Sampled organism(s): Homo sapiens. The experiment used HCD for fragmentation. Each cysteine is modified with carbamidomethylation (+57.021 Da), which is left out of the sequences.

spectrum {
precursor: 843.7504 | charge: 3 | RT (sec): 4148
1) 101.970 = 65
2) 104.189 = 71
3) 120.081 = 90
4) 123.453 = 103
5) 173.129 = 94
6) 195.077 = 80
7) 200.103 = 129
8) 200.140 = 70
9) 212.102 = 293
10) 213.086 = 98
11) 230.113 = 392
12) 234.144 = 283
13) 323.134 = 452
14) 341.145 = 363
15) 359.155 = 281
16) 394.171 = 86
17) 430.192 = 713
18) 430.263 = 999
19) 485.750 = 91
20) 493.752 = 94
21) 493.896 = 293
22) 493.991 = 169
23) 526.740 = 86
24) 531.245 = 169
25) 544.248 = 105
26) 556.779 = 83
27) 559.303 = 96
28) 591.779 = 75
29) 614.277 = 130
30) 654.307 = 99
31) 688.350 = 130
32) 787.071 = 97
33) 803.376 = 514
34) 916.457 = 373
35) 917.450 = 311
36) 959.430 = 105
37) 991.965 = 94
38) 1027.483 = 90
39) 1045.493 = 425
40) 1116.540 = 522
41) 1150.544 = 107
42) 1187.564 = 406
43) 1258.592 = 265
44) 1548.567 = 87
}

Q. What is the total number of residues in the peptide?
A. Residues: 24.

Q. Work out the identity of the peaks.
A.
234.144  y2
430.263  y4
559.303  y5
688.350  y6
803.376  y7
916.457  y8
1045.493  y9
1116.540  y10
1187.564  y11
1258.592  y12
359.155  b3
430.192  b4
531.245  b5
959.430  b9
1027.483  y9-H2O
213.086  b2-H2O
341.145  b3-H2O
614.277  b6-H2O
200.103  QA internal
212.102  TQ-H2O internal
230.113  TQ internal

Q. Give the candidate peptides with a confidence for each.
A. [+42.0106]-STQATTQQAQLAAAAEIDEEPVSK
Confidence: very strong

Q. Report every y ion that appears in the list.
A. y2, y4, y5, y6, y7, y8, y9, y10, y11 and y12.

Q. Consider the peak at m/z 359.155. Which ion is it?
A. The peak at m/z 359.155 belongs to b3, i.e. the first 3 residues (STQ), charge 1+.

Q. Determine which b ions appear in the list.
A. b3, b4, b5 and b9.